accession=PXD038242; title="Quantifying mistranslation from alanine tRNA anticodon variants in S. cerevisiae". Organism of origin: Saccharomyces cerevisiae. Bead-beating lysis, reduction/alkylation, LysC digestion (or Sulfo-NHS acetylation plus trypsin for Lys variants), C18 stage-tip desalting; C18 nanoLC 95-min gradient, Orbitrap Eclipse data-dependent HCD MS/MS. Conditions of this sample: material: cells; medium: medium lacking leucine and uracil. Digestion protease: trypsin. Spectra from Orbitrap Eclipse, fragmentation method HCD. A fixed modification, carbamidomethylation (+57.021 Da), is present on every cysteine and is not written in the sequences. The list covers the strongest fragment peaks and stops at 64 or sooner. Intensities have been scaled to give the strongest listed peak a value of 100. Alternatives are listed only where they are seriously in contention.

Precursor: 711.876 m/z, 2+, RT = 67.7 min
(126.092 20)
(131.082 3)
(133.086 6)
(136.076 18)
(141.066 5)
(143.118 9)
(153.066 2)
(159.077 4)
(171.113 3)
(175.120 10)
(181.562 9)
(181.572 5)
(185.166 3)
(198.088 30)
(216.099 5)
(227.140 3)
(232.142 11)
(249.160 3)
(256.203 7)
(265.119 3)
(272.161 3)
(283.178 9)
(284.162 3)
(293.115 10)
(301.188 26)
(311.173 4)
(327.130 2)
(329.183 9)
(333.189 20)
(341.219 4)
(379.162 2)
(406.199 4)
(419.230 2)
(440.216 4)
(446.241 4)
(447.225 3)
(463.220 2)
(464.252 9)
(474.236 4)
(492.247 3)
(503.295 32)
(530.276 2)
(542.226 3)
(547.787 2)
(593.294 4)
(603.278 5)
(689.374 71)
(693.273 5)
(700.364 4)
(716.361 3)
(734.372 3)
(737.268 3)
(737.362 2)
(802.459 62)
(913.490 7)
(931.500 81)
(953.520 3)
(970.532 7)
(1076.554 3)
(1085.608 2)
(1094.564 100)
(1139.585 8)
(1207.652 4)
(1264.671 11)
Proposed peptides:
#1 GTGLYELWK[Acetyl]TGR, probability 0.99
Modified residues: acetylation on K9 | Monoisotopic mass: 1421.7303 Da | Cleavages seen: 10 of 11 | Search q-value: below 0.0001 | Protein's organism: Saccharomyces cerevisiae | Precursor neutral mass: 1421.737 Da | Residues whose order the peaks leave open: G1-T2
Fragment annotation:
y(8)	1094.564
y(7)	931.500
y(5)	689.374
y(6)	802.459
y(4)	503.295
b(3)-H2O	198.088
a(4)	301.188
y(3)	333.189
immonium K(ac)-NH3	126.092
immonium Y	136.076
y(2)	232.142
y(10)	1264.671
y(1)	175.120
internal YE	293.115
a(5)	464.252
b(4)	329.183
immonium K(ac)	143.118
y(7)-H2O	913.490
b(2)-H2O	141.066
b(3)	216.099
b(6)-H2O	603.278
internal LYE	406.199
b(4)-H2O	311.173
b(5)-H2O	474.236
y(9)	1207.652
b(2)	159.077
internal YE-CO	265.119
b(7)-H2O	716.361
internal K[Acetyl]T	272.161
b(7)	734.372
internal GL	171.113
a(2)	131.082
y(8)-H2O	1076.554
b(5)	492.247
internal GLYE	463.220
y(8)²⁺	547.787